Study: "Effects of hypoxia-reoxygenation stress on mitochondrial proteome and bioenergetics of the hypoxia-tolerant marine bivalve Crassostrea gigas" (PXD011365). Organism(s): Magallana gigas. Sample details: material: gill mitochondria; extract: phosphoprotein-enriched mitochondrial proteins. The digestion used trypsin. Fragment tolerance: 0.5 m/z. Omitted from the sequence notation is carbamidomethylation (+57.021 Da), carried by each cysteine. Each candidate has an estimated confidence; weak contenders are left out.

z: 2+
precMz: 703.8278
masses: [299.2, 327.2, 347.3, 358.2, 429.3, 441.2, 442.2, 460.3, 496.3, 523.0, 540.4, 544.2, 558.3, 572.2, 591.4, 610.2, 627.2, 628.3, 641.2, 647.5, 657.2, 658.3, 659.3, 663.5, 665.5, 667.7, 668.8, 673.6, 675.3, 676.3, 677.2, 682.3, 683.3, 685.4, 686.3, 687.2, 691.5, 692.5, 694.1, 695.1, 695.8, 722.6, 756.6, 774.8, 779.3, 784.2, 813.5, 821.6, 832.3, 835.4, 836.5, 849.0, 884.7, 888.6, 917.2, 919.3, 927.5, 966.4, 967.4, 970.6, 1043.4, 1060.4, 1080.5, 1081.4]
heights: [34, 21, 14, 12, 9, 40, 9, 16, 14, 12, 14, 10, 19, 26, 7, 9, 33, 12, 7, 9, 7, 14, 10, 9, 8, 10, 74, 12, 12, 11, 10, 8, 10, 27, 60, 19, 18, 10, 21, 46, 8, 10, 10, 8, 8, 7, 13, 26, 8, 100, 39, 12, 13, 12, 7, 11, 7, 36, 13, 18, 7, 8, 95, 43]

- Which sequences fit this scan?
  1. YYNMMPFLAEK	high

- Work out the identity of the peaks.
  - a2, 299.2
- b2, 327.2
- y3, 347.3
- b3, 441.2
- b3+i, 442.2
- y4, 460.3
- a4, 544.2
- b4, 572.2
- a5, 675.3
- precursor-H2O^2, 695.1
- y7, 835.4
- y7+i, 836.5
- y8, 966.4
- y8+i, 967.4
- b8-NH3, 1043.4
- b8, 1060.4
- y9, 1080.5
- y9+i, 1081.4

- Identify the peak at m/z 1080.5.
  For m/z 1080.5, the assignment is y9: the last 9 residues (NMMPFLAEK), charge 1+.

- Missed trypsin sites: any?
  Missed sites: 0.

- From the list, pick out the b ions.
  b2, b3, b4 and b8.